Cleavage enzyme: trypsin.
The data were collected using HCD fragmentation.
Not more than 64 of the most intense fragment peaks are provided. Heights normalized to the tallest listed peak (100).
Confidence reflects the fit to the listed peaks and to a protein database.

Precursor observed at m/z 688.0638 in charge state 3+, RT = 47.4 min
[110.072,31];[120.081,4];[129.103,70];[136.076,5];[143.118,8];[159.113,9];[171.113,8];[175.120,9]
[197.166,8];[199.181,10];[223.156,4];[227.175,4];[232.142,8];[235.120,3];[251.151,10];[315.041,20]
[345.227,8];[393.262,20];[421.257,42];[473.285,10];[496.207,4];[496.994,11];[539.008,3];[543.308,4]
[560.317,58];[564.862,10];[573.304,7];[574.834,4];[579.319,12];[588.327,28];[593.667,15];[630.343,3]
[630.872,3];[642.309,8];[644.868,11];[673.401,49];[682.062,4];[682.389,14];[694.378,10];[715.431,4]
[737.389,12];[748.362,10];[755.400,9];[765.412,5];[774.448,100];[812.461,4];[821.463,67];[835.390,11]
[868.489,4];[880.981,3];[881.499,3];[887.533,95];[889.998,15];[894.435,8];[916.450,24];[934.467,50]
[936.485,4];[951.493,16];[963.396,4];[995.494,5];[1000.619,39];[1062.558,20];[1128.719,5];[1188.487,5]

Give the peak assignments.
175.120 is y1 +R, 232.142 is y2 +G, 345.227 is y3 +I, 473.285 is y4 +Q, 560.317 is y5 +S, 673.401 is y6 +L, 774.448 is y7 +T, 887.533 is y8 +L, 1000.619 is y9 +I, 1128.719 is y10 +K, 564.862 is y10++, 715.431 is y13++ +DSV, 821.463 is y15++ +PD, 889.998 is y16++ +H, 593.667 is y16+++, 171.113 is b2 +GL, 421.257 is b4 +IH, 748.362 is b7 +PDD, 835.390 is b8 +S, 934.467 is b9 +V, 1062.558 is b10 +K, 588.327 is b11++ +I, 644.868 is b12++ +L, 812.461 is y15-H2O++, 880.981 is y16-H2O++, 916.450 is b9-H2O, 579.319 is b11-H2O++, 143.118 is a2, 393.262 is a4, 682.062 is prec-H2O+++, 682.389 is prec-NH3+++, 199.181 is internal-LI-CO, 223.156 is internal-IH-CO, 227.175 is internal-LI, 235.120 is internal-HP, 251.151 is internal-IH, 642.309 is internal-PDDSVK, 110.072 is Imm-H

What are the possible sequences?
GLIHPDDSVKILTLSQIGR (almost certain, 99%)